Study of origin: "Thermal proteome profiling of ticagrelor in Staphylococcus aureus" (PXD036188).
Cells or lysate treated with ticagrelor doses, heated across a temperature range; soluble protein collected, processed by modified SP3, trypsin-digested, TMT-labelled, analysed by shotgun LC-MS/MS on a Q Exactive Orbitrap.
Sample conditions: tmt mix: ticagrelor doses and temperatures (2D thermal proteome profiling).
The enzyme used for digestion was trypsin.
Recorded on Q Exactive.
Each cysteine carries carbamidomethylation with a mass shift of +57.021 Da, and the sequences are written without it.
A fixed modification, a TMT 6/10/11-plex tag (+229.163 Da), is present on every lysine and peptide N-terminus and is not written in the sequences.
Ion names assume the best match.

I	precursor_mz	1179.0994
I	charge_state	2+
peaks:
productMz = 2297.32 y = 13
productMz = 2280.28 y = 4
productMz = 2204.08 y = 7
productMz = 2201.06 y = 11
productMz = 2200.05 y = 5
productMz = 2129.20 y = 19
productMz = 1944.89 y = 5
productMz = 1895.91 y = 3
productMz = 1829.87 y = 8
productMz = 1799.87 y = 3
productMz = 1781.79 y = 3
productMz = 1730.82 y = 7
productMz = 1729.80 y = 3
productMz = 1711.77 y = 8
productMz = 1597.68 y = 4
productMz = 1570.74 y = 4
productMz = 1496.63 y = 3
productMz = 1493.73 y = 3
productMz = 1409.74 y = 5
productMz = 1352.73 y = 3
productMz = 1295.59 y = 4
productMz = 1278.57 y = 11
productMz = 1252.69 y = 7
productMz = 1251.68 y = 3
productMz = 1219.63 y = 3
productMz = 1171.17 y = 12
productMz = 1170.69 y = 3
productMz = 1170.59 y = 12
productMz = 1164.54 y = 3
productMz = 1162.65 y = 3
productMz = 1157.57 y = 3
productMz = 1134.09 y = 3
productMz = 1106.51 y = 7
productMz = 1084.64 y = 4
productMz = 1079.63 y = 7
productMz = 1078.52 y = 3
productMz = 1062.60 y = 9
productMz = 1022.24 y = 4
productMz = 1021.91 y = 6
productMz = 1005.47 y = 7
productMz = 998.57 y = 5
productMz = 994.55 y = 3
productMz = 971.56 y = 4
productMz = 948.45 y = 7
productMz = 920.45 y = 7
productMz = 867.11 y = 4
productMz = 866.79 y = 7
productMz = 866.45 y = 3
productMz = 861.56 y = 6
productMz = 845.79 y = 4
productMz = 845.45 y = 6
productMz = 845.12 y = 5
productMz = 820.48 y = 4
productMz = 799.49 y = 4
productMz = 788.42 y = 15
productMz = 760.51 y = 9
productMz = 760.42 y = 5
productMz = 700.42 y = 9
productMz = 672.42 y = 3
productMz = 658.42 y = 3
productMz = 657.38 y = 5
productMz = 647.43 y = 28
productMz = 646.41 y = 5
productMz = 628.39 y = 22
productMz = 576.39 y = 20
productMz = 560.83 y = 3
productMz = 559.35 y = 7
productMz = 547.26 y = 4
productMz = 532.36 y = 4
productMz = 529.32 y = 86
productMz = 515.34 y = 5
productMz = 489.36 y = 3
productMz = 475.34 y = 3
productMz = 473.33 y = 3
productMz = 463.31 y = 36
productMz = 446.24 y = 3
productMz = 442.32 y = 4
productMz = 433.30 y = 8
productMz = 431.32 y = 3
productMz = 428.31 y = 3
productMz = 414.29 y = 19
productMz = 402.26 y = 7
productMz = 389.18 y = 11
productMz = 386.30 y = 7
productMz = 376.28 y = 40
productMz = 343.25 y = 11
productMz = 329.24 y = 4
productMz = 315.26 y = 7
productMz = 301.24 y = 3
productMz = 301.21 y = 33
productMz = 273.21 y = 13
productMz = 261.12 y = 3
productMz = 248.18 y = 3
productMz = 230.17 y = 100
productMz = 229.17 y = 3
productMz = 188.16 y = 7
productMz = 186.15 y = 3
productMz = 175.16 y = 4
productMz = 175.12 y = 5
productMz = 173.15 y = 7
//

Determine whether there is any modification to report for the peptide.
Yes (dioxidation on W11).

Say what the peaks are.
* 376.28 = y1
* 463.31 = y2
* 576.39 = y3
* 647.43 = y4
* 760.51 = y5
* 861.56 = y6
* 1079.63 = y7
* 1251.68 = y9
* 1352.73 = y10
* 1409.74 = y11
* 1729.80 = y13
* 301.21 = b1
* 414.29 = b2
* 529.32 = b3
* 628.39 = b4
* 788.42 = b5
* 948.45 = b6
* 1005.47 = b7
* 1106.51 = b8
* 1278.57 = b10
* 1496.63 = b11
* 1597.68 = b12
* 1781.79 = b14
* 1062.60 = y7-NH3
* 273.21 = a1
* 386.30 = a2
* 760.42 = a5
* 920.45 = a6
* 1078.52 = a8
* 1170.59 = parent-NH3++
* 230.17 = intact tag

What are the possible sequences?
ALDVCCGTGDW[+31.9898]TIALSK - high, 90%

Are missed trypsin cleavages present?
Zero missed sites.

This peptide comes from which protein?
Demethylmenaquinone methyltransferase (menG, P67061), residues 53 to 69.

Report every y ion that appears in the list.
y1, y2, y3, y4, y5, y6, y7, y9, y10, y11 and y13.